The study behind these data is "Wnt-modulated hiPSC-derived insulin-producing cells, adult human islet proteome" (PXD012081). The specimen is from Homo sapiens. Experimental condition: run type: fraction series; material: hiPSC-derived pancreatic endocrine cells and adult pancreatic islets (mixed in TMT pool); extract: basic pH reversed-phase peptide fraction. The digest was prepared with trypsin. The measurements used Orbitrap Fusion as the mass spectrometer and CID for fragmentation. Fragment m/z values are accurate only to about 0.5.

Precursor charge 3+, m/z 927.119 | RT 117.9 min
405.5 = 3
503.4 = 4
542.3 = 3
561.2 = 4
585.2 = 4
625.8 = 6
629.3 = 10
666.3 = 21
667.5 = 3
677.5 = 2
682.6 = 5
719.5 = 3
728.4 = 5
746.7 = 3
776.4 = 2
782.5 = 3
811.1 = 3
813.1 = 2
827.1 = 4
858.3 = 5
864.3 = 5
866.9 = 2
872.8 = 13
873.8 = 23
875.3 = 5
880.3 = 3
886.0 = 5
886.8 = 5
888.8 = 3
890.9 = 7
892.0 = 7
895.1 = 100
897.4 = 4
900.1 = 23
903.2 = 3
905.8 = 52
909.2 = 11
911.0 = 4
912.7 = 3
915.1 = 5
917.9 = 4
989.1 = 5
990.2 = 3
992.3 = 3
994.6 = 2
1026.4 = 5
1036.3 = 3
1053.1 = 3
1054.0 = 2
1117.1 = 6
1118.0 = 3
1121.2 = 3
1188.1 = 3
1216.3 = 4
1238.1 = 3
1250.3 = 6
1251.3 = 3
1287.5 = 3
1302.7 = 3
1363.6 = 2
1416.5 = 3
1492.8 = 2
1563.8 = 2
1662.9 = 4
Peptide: (+229.16)-SSVYPTQEELEAVQNM(+15.99)VSHTER, 0.99
Modifications: a TMT 6/10/11-plex tag on the N-terminus and oxidation on M16
Molecular formula: C114[13C]4H188N31[15N]O43S
Theoretical neutral mass: 2778.3333 Da
Backbone bonds with an ion: 13 of 21
Order not fixed by the main ion series: S1-V3, P5-T6, E8-L10, Q14-N15, T20-R22
Ions assigned: b(3) at 503.4, y(4) at 542.3, y(5) at 629.3, b(4) at 666.3, b(4) M+1 at 667.5, y(6) at 728.4, b(12)^2 at 782.5, y(7)-17 at 858.3, b(6) at 864.3, y(7) at 875.3, b(7) at 992.3, b(19)^2 at 1188.1, y(11) at 1287.5, b(10) at 1363.6, y(12) at 1416.5, b(11) at 1492.8, b(12) at 1563.8, b(13) at 1662.9